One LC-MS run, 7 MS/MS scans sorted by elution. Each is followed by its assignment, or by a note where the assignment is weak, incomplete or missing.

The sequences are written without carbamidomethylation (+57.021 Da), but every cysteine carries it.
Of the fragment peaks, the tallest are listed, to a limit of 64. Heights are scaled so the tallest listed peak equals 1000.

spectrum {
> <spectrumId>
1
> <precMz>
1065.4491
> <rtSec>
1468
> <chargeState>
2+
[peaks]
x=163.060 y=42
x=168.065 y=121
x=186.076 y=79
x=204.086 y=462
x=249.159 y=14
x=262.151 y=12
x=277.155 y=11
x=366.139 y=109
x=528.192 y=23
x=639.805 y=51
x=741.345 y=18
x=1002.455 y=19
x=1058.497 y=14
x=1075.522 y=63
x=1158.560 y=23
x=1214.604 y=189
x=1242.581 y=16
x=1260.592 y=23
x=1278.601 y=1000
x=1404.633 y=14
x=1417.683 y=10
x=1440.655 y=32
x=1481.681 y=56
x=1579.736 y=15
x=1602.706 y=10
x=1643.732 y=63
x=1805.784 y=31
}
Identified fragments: 262.151 is y2 +SR | 277.155 is b2 +LY | 249.159 is a2 | 168.065 is HexNAc-2H2O oxonium | 186.076 is HexNAc-H2O oxonium | 204.086 is HexNAc oxonium | 366.139 is HexHexNAc oxonium | 528.192 is Hex2HexNAc oxonium | 639.805 is Y1(2+) | 741.345 is Y2(2+) | 1075.522 is Y0 | 1278.601 is Y1 | 1481.681 is Y2 | 1643.732 is Y3 | 1805.784 is Y4
Leading candidate: LYYM[+15.9949]N[+1054.3700]LSR [fairly confident, 90%]
Theoretical neutral mass: 2128.8869 Da; Error: -1.5 ppm; Cleavages seen: 2 of 7; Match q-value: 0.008; Observed mass: 2128.884 Da

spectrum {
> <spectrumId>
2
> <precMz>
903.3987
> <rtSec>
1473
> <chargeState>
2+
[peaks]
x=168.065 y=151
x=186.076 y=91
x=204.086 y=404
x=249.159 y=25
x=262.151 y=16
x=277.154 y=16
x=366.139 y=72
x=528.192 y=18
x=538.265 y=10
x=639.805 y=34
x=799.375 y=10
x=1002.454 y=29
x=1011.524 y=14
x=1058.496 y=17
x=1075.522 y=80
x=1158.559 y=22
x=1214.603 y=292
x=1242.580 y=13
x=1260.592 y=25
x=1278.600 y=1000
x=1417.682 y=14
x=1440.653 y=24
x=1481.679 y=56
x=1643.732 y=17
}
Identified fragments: 262.151 is y2 +SR | 799.375 is y6 | 277.154 is b2 +LY | 249.159 is a2 | 168.065 is HexNAc-2H2O oxonium | 186.076 is HexNAc-H2O oxonium | 204.086 is HexNAc oxonium | 366.139 is HexHexNAc oxonium | 528.192 is Hex2HexNAc oxonium | 538.265 is Y0(2+) | 639.805 is Y1(2+) | 1075.522 is Y0 | 1278.600 is Y1 | 1481.679 is Y2 | 1643.732 is Y3
Leading candidate: LYYM[+15.9949]N[+730.2644]LSR [fairly confident, 90%]
Theoretical neutral mass: 1804.7812 Da; Error: +0.9 ppm; Cleavages seen: 2 of 7; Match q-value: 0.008; Observed mass: 1804.783 Da

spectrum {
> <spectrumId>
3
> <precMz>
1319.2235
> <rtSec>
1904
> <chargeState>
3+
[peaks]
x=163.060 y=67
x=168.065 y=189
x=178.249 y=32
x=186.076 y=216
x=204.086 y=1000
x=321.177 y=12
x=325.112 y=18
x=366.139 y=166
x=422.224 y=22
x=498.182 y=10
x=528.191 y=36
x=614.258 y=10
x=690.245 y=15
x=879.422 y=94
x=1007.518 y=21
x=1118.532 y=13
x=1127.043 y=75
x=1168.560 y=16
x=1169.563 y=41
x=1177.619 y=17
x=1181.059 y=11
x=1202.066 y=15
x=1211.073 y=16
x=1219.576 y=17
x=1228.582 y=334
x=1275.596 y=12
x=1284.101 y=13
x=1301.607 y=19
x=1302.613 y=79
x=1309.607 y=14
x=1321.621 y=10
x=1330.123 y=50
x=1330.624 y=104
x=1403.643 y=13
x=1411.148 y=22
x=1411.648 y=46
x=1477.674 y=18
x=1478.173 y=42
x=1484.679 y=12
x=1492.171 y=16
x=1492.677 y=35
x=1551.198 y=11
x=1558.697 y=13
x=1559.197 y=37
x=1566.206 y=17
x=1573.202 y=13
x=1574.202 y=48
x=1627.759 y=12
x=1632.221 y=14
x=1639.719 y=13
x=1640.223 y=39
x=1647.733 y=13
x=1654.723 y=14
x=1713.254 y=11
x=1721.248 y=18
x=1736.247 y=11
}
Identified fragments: 321.177 is y3 +SSK | 422.224 is y4 +T | 879.422 is y8 | 1007.518 is y9 +K | 1177.619 is y11 +GL | 614.258 is b6-H2O | 168.065 is HexNAc-2H2O oxonium | 186.076 is HexNAc-H2O oxonium | 204.086 is HexNAc oxonium | 366.139 is HexHexNAc oxonium | 528.191 is Hex2HexNAc oxonium | 1127.043 is Y0(2+) | 1330.123 is Y2(2+) | 1411.148 is Y3(2+) | 1492.171 is Y4(2+) | 1573.202 is Y5(2+) | 1330.624 is Y2(2+)+i | 1411.648 is Y3(2+)+i | 1492.677 is Y4(2+)+i
Leading candidate: DLCGSVNTTQGLKPCSITSSK with an N-glycan of about 1703 Da, composition not settled [fairly confident, 90%]
Observed mass: 3954.649 Da

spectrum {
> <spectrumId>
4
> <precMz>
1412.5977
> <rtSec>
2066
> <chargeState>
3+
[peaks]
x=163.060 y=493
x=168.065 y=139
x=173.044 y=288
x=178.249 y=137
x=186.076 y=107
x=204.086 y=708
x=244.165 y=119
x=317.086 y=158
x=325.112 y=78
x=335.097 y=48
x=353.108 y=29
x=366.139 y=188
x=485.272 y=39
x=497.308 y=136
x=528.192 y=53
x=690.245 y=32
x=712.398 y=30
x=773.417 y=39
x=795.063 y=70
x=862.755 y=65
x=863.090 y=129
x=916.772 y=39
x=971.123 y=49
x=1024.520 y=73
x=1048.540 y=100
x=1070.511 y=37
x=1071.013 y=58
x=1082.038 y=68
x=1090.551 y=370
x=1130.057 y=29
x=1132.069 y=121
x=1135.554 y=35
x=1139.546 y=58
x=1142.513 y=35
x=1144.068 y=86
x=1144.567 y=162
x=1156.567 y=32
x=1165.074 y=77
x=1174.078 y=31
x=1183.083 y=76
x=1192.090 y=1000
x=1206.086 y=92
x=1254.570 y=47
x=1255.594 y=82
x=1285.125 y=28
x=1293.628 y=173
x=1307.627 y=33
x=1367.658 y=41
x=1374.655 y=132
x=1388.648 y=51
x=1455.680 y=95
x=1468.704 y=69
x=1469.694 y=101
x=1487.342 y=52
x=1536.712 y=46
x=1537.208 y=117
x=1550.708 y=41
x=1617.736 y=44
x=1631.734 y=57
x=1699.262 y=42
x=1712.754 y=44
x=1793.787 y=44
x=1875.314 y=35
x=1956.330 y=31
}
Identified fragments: none
Leading candidate: unassigned
Observed mass: 4234.771 Da

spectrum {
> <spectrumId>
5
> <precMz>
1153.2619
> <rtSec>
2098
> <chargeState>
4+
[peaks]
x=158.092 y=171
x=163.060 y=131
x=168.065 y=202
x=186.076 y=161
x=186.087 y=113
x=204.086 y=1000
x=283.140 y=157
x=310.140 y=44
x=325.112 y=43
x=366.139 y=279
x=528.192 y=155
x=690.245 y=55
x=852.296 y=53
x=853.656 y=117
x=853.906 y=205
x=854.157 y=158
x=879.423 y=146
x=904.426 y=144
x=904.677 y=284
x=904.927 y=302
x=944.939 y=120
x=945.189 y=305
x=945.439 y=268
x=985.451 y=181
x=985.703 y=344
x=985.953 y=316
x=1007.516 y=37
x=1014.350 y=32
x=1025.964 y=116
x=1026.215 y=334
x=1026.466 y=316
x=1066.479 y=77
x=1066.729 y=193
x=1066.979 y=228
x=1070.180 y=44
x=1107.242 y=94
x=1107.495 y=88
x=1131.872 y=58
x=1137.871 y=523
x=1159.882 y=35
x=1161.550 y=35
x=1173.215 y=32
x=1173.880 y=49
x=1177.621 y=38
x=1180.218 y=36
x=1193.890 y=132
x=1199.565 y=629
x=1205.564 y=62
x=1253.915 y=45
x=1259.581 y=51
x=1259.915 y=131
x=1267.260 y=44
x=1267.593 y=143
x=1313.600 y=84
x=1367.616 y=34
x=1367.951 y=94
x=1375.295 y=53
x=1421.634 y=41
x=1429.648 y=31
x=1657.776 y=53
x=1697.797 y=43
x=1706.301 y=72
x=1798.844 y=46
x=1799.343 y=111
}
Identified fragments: none
Leading candidate: no reliable match
Observed mass: 4609.018 Da

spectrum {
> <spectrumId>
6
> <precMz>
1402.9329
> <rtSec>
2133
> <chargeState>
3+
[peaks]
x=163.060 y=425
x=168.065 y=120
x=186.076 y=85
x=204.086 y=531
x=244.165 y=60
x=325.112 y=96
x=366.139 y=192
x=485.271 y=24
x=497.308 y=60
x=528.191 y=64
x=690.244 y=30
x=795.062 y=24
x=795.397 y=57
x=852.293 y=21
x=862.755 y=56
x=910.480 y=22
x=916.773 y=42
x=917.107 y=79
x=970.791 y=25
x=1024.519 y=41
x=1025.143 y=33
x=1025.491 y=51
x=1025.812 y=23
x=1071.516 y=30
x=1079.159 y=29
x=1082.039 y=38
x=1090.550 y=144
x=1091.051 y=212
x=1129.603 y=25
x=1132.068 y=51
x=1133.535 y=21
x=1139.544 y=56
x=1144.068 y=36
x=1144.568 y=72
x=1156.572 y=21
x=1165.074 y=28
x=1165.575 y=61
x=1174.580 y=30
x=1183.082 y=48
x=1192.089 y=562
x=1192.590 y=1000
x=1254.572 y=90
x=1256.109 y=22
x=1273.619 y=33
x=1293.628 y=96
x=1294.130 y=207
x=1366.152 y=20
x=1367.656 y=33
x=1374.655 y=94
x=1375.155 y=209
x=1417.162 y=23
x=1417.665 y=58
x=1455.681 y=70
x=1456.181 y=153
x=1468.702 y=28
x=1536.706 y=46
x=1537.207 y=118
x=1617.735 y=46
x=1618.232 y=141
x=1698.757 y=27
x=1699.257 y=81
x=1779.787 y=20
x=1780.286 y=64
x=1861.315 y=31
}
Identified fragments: 244.165 is y2 +PK | 497.308 is y5 +GPV | 910.480 is y8 +HFE | 1024.519 is y9 +N | 1139.544 is y10 +D | 1254.572 is y11 +D | 1367.656 is y12 +L | 1468.702 is y13 +T | 485.271 is b5 | 1156.572 is b11 | 168.065 is HexNAc-2H2O oxonium | 186.076 is HexNAc-H2O oxonium | 204.086 is HexNAc oxonium | 366.139 is HexHexNAc oxonium | 528.191 is Hex2HexNAc oxonium | 795.062 is Y1(3+) | 862.755 is Y2(3+) | 916.773 is Y3(3+) | 970.791 is Y4(3+) | 1090.550 is Y0(2+) | 1192.089 is Y1(2+) | 1293.628 is Y2(2+) | 1374.655 is Y3(2+) | 1455.681 is Y4(2+) | 1536.706 is Y5(2+) | 795.397 is Y1(3+)+i | 917.107 is Y3(3+)+i | 1091.051 is Y0(2+)+i | 1192.590 is Y1(2+)+i | 1294.130 is Y2(2+)+i | 1375.155 is Y3(2+)+i | 1456.181 is Y4(2+)+i | 1537.207 is Y5(2+)+i
Leading candidate: GGKLEN[+2026.6870]LTLDDNHFEGPVPK [fairly confident, 90%]
Theoretical neutral mass: 4205.7779 Da; Error: -0.3 ppm; Cleavages seen: 9 of 19; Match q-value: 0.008; Observed mass: 4205.777 Da

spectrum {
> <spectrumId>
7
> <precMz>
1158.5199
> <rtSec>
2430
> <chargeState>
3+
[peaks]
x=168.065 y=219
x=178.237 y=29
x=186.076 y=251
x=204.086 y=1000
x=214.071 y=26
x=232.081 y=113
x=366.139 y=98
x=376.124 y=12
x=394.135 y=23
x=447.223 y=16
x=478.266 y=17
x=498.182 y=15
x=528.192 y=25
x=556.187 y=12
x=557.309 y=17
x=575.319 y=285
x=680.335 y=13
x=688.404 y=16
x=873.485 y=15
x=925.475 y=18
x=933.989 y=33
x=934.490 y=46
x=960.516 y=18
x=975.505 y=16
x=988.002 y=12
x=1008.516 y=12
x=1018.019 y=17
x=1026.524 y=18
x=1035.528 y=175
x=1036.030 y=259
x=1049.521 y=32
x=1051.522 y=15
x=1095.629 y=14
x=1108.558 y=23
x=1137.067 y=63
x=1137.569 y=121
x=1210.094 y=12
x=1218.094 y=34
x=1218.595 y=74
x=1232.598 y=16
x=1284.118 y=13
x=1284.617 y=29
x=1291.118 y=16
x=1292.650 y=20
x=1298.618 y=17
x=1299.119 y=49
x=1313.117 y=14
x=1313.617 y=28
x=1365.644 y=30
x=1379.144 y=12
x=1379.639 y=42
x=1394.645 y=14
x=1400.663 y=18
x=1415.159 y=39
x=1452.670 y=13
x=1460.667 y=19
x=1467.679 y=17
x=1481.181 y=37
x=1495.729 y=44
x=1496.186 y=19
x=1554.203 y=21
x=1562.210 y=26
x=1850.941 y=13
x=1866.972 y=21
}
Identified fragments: 478.266 is y4 | 575.319 is y5 +P | 688.404 is y6 +I | 873.485 is y8 +GQ | 960.516 is y9 +S | 680.335 is b6 | 1051.522 is b10 | 1292.650 is b12 +QI | 557.309 is y5-H2O | 168.065 is HexNAc-2H2O oxonium | 186.076 is HexNAc-H2O oxonium | 204.086 is HexNAc oxonium | 366.139 is HexHexNAc oxonium | 528.192 is Hex2HexNAc oxonium | 933.989 is Y0(2+) | 1035.528 is Y1(2+) | 1108.558 is Y1+Fuc(2+) | 1137.067 is Y2(2+) | 1210.094 is Y2+Fuc(2+) | 1218.094 is Y3(2+) | 1299.119 is Y4(2+) | 1866.972 is Y0 | 934.490 is Y0(2+)+i | 1036.030 is Y1(2+)+i | 1137.569 is Y2(2+)+i | 1218.595 is Y3(2+)+i
Leading candidate: LDLSHNN[+1606.5867]LSGQIPPSFK [fairly confident, 90%]
Theoretical neutral mass: 3472.5503 Da; Error: -3.6 ppm; Cleavages seen: 7 of 16; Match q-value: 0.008; Observed mass: 3472.538 Da

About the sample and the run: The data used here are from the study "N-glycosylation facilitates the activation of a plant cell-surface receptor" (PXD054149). Organism(s): Arabidopsis thaliana. MIK2-HA immunopurified from 35S::MIK2-HA seedlings with anti-HA agarose, SDS-PAGE gel band in-gel trypsin digestion; nano-LC C18 60-min gradient, Orbitrap Fusion Lumos DDA with HCD-product-dependent EThcD for glycopeptides. Conditions of this sample: material: seedlings, MIK2-HA gel band; genotype: 35S::MIK2-HA overexpression; time: 2 weeks; medium: 1/2 MS plates; extract: anti-HA immunoprecipitation, in-gel trypsin digest. Protease used: trypsin. Instrument = Orbitrap Fusion Lumos; fragmentation = HCD.